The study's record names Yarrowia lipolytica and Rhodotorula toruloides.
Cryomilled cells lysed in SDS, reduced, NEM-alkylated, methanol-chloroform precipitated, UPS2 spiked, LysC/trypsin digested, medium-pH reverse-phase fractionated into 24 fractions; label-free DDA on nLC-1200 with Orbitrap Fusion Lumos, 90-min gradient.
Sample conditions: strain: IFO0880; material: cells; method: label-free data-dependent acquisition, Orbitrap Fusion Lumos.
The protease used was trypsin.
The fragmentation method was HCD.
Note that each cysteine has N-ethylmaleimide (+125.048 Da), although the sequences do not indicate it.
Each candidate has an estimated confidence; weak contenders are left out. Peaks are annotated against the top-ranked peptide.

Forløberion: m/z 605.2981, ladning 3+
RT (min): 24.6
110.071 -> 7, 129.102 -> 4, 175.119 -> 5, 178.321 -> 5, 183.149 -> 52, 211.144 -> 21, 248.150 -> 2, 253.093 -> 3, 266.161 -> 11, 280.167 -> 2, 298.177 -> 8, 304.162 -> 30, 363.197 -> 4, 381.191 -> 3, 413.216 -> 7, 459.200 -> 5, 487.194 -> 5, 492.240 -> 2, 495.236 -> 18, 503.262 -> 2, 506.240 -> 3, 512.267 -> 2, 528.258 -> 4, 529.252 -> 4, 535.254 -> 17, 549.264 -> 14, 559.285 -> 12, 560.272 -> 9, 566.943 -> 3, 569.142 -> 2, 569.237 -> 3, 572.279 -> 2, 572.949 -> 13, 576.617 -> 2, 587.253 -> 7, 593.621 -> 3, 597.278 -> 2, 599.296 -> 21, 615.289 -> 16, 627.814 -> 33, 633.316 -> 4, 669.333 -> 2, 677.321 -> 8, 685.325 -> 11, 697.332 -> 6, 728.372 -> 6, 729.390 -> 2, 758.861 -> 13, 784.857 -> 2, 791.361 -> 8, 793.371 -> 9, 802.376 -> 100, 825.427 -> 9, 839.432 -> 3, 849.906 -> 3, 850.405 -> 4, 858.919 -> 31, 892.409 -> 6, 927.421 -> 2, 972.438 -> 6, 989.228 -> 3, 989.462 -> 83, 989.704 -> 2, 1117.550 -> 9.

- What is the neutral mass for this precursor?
  With 1.00728 as the proton mass, (m/z − 1.00728) × 3 = 1812.872 Da.

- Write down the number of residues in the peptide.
  16 residues.

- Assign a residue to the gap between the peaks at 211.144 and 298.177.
  Gap 87.033: serine (S), residue mass 87.032.

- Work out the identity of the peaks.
  110.071: imm. H
175.119: y1
183.149: a2
211.144: b2
253.093: int. DH
266.161: int. HK
280.167: b3-H2O
298.177: b3
363.197: y3
381.191: int. DHK
413.216: b7^2
487.194: int. SFDH
492.240: y4
495.236: y9^2
503.262: b9-H2O^2
506.240: y13^3
512.267: b9^2
528.258: int. FDHK
535.254: y14^3
549.264: y5
559.285: y10^2
560.272: b5
572.949: y15^3
599.296: p-H2O^3
627.814: y11^2
633.316: b11^2
669.333: a6
677.321: y6
685.325: y12^2
697.332: b6
758.861: y13^2
791.361: y7
793.371: y14-H2O^2
802.376: y14^2
825.427: b7
849.906: y15-H2O^2
850.405: y15-NH3^2
858.919: y15^2
892.409: y8
972.438: y9-NH3
989.462: y9
1117.550: y10

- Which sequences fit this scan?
  PLSFDHKPTNQGETSR (99%)